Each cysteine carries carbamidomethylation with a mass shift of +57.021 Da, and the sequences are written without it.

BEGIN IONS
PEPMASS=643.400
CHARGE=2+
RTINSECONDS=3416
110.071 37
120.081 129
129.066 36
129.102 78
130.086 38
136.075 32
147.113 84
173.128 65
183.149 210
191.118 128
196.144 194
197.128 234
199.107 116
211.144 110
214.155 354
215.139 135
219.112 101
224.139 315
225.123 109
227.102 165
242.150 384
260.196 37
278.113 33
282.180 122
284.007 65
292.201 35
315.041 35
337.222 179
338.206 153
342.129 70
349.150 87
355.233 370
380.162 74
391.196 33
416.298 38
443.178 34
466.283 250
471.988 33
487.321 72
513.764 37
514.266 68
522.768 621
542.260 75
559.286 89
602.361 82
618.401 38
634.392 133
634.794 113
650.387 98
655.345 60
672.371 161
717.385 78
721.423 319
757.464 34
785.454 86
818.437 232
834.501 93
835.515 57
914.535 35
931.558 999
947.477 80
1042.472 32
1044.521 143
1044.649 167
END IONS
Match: QLLPLAYNLLK (99%)
Modified residues: none | Chemical formula: C62H104N14O15 | Theoretical neutral mass: 1284.7806 Da | Explained intensity: 60% | Neutral mass: 1284.785 Da | Order not shown by the fragments: Q1-L2, N8-L9
Annotated peaks: y8 931.558 | b2 242.150 | b3 355.233 | a2 214.155 | y6 721.423 | b2-H2O 224.139 | y8++ 466.283 | internal LP-CO 183.149 | b3-H2O 337.222 | y9 1044.649 | internal PLAYNL 672.371 | b3-NH3 338.206 | parent-H2O++ 634.392 | internal PLA 282.180 | internal LP 211.144 | b2-NH3 225.123 | y5 650.387 | y7 834.501 | internal PLAYN 559.286 | internal AYN 349.150 | y1 147.113 | y1-H2O 129.102 | y4 487.321 | b6-H2O 618.401 | y1-NH3 130.086 | y2 260.196 | y8-NH3 914.535 | internal YNL 391.196 | internal YN 278.113 | imm. Y 136.075

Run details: The sample derives from Homo sapiens. Fragmentation: HCD.